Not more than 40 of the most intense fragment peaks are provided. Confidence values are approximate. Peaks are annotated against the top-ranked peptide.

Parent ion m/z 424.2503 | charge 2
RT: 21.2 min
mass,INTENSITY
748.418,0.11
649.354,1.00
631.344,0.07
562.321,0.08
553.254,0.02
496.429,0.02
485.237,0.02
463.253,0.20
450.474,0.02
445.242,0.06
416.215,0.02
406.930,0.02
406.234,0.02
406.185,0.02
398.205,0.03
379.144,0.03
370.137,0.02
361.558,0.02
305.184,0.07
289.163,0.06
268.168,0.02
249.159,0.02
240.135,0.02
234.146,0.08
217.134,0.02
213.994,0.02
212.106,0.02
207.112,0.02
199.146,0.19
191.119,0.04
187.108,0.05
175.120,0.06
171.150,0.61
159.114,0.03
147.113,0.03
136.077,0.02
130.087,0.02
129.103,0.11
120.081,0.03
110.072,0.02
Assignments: 147.113 y1 +K; 234.146 y2 +S; 305.184 y3 +A; 406.234 y4 +T; 463.253 y5 +G; 562.321 y6 +V; 649.354 y7 +S; 748.418 y8 +V; 199.146 b2 +VV; 129.103 y1-H2O; 130.087 y1-NH3; 445.242 y5-H2O; 631.344 y7-H2O; 268.168 b3-H2O; 171.150 a2; 159.114 int VS-CO; 187.108 int VS
Top hit: VVSVGTASK
How sure: confident, 99%
PTMs: none
Calculated monoisotopic mass: 846.4811 Da
Precursor mass error: +5.9 ppm
Explained intensity: 83%
Backbone bonds with an ion: 8 of 8
Protein: Protein-arginine deiminase type-1 (PADI1, Q9ULC6)
Residues: 77-85
Protein's organism: Homo sapiens
Neutral mass: 846.486 Da

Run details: The sample was obtained from Homo sapiens. Note that fragmentation was by HCD.